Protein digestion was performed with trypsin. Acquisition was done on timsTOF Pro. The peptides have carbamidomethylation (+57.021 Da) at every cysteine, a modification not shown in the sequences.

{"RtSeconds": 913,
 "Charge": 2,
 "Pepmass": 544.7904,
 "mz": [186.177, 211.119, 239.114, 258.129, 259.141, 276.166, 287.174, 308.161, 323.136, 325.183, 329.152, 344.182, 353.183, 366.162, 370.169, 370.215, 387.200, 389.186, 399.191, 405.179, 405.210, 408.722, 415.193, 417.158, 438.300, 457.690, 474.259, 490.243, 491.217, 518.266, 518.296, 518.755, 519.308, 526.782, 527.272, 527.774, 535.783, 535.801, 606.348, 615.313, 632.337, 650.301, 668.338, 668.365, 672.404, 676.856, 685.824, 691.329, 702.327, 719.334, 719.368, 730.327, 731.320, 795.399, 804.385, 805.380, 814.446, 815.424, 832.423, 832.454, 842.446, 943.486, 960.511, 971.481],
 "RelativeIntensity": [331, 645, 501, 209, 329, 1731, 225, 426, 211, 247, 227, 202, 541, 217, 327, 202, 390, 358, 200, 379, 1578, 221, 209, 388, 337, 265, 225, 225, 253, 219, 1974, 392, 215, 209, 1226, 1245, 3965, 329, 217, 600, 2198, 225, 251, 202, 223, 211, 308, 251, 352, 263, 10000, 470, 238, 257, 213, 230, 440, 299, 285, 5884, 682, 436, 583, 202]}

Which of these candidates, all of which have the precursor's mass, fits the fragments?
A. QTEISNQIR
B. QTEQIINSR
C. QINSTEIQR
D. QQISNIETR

Choice D (QQISNIETR). How many b and y ions does each candidate match? 1 for A, 1 for B, 1 for C and 8 for D.

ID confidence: 99%
Peak assignments: y2 at 276.166, y3 at 405.210, y4 at 518.296, y5 at 632.337, y6 at 719.368, y7 at 832.454, y8 at 960.511, b3 at 370.215, y2-NH3 at 259.141, y3-H2O at 387.200, y5-NH3 at 615.313, y5-NH3^2 at 308.161, y7-H2O at 814.446, y7-NH3 at 815.424, y8-NH3 at 943.486, b2-H2O at 239.114, b3-NH3 at 353.183, b7-H2O at 795.399, p-H2O^2 at 535.783, internal-IET at 344.182